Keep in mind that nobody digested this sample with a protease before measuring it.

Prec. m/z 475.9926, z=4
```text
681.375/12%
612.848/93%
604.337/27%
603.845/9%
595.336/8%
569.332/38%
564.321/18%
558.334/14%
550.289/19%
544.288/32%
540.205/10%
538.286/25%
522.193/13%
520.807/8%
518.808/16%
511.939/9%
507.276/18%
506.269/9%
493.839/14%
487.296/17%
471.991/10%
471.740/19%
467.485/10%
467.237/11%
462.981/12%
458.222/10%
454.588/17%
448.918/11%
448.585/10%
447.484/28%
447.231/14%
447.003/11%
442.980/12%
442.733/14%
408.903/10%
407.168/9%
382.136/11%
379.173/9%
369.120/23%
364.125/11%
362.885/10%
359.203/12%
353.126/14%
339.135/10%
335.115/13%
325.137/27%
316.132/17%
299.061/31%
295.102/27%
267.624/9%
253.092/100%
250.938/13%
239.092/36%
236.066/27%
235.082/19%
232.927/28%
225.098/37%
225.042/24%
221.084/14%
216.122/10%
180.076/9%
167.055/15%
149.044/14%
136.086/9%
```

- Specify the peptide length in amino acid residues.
  17 amino acid residues.

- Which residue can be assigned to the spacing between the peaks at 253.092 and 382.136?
  The interval measures 129.044 and matches glutamate (E), residue mass 129.043.

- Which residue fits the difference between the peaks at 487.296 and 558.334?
  Difference 71.038, in line with alanine (A) (residue mass 71.037).

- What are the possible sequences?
  DHEGTHSTKRGHAKSRP
ID confidence: confident

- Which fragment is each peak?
    225.098 a2
  235.082 b2-H2O
  253.092 b2
  339.135 b6 2+
  359.203 y3
  364.125 b3-H2O
  382.136 b3
  408.903 y11 3+
  447.231 y16 4+
  447.484 y16 4+ M+1
  454.588 y12 3+
  471.740 precursor-NH3 4+
  471.991 precursor-NH3 4+ M+1
  487.296 y4
  507.276 y14 3+
  518.808 y9 2+
  522.193 b5-H2O
  540.205 b5
  550.289 y15 3+
  558.334 y5
  569.332 y10 2+
  603.845 y11-H2O 2+
  604.337 y11-NH3 2+
  612.848 y11 2+
  681.375 y12 2+